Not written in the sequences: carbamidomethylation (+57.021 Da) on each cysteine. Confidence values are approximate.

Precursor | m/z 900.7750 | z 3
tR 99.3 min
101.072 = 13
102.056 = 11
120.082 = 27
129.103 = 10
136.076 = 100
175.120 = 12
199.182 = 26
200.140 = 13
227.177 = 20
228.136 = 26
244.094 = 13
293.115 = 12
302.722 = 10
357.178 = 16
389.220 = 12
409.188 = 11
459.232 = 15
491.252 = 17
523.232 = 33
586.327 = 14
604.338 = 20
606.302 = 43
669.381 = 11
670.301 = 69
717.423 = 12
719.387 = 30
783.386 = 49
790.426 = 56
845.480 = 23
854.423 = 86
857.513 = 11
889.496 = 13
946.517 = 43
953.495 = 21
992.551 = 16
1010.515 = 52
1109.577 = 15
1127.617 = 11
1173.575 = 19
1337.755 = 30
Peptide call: ILTEFLQFYEDQYGVALFNSM(+15.99)R
ID confidence: confident
Modified residues: oxidation on M21
Mass error: +3.3 ppm
Explained intensity: 89%
Cleavages seen: 14 of 21
Species: Homo sapiens
Order not shown by the fragments: T3-F5, Y9-Q12, S20-M21
Assigned peaks: 101.072 [immonium Q] | 102.056 [immonium E] | 120.082 [immonium F] | 136.076 [immonium Y] | 175.120 [y1] | 199.182 [a2] | 227.177 [b2] | 228.136 [int. GVA] | 244.094 [int. DQ] | 293.115 [int. YE] | 389.220 [int. FLQ] | 409.188 [y3] | 459.232 [y4-CH4SO] | 491.252 [int. LTEF] | 523.232 [y4] | 586.327 [b5-H2O] | 604.338 [b5] | 606.302 [y5-CH4SO] | 670.301 [y5] | 717.423 [b6] | 719.387 [y6-CH4SO] | 783.386 [y6] | 790.426 [y7-CH4SO] | 845.480 [b7] | 854.423 [y7] | 889.496 [y8-CH4SO] | 946.517 [y9-CH4SO] | 953.495 [y8] | 992.551 [b8] | 1010.515 [y9] | 1109.577 [y10-CH4SO] | 1173.575 [y10]

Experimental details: The sample originates from Homo sapiens. Digested with trypsin. These are HCD spectra.